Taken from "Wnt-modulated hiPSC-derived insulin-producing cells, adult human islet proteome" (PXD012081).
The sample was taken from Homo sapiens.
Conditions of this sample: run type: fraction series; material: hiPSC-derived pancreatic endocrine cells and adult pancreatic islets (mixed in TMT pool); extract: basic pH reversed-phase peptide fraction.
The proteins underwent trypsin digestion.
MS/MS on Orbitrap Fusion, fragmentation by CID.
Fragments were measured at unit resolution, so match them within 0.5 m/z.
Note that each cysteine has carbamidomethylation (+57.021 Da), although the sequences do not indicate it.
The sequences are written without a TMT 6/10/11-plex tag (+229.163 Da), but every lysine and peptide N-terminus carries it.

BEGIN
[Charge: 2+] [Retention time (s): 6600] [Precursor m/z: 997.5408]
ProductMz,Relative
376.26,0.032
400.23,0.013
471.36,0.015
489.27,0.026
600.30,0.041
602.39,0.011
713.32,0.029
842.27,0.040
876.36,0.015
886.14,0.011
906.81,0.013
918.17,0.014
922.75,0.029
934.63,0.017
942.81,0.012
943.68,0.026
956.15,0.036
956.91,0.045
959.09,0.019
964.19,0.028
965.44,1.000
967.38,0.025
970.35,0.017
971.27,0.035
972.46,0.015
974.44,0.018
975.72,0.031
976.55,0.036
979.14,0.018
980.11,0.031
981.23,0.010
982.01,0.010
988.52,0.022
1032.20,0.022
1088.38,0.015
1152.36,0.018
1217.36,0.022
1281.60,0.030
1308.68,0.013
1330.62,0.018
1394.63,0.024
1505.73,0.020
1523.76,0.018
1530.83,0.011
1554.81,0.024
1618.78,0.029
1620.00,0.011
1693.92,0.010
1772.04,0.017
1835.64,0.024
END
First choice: AVAEIEEM(ox)CNILK - near certain, 99%
Monoisotopic mass: 1993.0630 Da | Cleavages seen: 7 of 12 | Source protein: Glycine amidinotransferase, mitochondrial (GATM, P50440) | Position in protein: 123-135 | Taxon: Homo sapiens | Order not shown by the fragments: A1-E4, M8-N10
Marked peaks: 376.26 [y1+], 489.27 [y2+], 602.39 [y3+], 1281.60 [y8+], 1394.63 [y9+], 600.30 [b4+], 713.32 [b5+], 842.27 [b6+], 971.27 [b7+], 1618.78 [b12+], 988.52 [precursor-H2O++], 972.46 [b7+ 13C]